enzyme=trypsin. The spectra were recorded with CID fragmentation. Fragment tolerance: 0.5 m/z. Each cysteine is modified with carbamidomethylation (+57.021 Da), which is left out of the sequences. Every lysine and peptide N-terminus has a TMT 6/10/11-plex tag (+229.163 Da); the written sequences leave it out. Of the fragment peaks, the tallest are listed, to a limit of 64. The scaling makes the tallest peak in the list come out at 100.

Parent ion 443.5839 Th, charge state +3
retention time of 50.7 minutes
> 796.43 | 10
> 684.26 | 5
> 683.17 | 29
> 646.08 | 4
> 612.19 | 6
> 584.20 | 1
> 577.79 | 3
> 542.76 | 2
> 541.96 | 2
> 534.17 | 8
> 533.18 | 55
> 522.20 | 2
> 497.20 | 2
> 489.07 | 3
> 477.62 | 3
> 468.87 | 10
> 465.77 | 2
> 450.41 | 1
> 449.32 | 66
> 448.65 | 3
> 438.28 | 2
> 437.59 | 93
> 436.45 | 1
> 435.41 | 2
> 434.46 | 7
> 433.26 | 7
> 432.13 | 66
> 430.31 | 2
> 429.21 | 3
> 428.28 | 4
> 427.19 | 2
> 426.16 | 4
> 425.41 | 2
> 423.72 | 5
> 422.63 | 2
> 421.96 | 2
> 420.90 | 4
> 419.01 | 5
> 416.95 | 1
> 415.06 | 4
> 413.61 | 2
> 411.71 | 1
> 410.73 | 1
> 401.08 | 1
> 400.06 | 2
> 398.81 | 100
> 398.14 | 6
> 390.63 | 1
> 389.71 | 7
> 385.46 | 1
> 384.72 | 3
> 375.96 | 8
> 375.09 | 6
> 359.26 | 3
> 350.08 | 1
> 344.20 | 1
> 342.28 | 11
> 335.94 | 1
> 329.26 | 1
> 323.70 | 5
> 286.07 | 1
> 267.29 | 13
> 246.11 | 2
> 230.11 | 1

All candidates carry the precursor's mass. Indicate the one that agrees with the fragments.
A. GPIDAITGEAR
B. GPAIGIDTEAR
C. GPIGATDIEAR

The answer is A, GPIDAITGEAR.

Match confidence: 99%
Ions assigned:
398.81 → b(6)²⁺
437.59 → precursor-H2O³⁺
432.13 → y(4)
449.32 → b(7)²⁺
533.18 → y(5)
683.17 → b(5)
267.29 → y(5)²⁺
342.28 → b(5)²⁺
468.87 → b(8)-H2O²⁺
796.43 → b(6)
534.17 → y(5) M+1
433.26 → y(4) M+1
612.19 → b(4)
375.09 → y(3)
684.26 → b(5) M+1
323.70 → y(6)²⁺
415.06 → y(4)-NH3
359.26 → y(7)²⁺
577.79 → b(10)²⁺
497.20 → b(3)